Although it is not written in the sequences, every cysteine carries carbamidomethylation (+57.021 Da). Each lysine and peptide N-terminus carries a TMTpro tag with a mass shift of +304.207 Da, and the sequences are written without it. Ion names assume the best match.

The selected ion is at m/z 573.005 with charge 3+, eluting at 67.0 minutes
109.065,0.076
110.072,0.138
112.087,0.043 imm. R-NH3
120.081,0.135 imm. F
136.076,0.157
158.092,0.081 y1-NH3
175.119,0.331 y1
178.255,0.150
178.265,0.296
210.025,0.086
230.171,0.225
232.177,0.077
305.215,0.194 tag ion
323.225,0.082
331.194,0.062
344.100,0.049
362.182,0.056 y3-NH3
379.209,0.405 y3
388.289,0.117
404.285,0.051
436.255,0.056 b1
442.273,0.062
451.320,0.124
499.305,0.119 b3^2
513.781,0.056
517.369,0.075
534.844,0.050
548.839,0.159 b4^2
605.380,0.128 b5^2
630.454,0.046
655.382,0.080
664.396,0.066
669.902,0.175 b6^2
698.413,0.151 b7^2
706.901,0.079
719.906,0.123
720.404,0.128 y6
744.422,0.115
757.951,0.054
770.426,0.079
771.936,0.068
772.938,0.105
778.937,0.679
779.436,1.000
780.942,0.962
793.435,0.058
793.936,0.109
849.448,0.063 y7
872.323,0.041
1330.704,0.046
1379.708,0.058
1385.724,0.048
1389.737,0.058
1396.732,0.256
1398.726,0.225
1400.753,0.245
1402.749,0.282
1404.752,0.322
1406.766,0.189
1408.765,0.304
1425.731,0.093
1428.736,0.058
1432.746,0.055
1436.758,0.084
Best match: MKEVLEGFR (very strong)
Mods: only the fixed ones; Formula: C65[13C]14H131N15[15N]4O20S; Calculated monoisotopic mass: 1715.9890 Da; Backbone bonds with an ion: 8 of 8; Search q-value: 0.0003; Taxon: Mus musculus; Precursor neutral mass: 1715.993 Da

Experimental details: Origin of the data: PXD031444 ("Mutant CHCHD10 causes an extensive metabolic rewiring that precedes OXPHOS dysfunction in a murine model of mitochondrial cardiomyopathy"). Organism(s): Mus musculus. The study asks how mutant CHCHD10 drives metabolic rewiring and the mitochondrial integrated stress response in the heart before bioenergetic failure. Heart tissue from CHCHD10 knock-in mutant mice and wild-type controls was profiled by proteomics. Conditions of this sample: material: heart. The sample was digested using trypsin. Recorded with HCD fragmentation (instrument: Orbitrap Fusion Lumos).